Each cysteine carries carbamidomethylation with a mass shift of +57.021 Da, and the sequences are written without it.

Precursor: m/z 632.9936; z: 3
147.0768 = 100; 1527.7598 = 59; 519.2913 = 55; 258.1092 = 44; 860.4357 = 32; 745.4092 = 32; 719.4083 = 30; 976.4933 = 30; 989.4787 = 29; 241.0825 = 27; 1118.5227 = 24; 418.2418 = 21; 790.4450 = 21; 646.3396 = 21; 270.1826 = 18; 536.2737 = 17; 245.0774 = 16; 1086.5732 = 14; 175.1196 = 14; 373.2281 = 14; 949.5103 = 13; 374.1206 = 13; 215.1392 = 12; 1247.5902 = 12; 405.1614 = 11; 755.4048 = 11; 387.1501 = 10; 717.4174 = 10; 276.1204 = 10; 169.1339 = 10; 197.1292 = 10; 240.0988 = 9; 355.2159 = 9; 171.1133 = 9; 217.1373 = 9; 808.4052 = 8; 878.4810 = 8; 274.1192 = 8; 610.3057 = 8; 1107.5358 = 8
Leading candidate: LMVEHPTPAMASITGSVR
Probability correct: 90%
Modifications: none | Molecular formula: C81H137N23O25S2 | Precursor mass error: -0.4 ppm | Share of listed intensity explained: 26% | Bonds covered: 8 of 17 | Taxon: Streptomyces rimosus | Measured neutral mass: 1895.959 Da
Peak labels: y1 = 175.1196, a2 = 217.1373, y4 = 418.2418, y5 = 519.2913, b5 = 610.3057, y7 = 719.4083, y8 = 790.4450, b7 = 808.4052, b9 = 976.4933, b10 = 1107.5358, b12-H2O = 1247.5902

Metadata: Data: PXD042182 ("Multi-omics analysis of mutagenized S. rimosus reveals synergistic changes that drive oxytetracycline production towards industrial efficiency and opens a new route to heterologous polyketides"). The biological source of the sample is Streptomyces rimosus subsp. rimosus. The sample: material: cells. Peptides were produced with trypsin as the protease. Mass spectrometer used: Q Exactive HF. Fragment m/z values are singly charged equivalents where a charge could be assigned, and as recorded otherwise.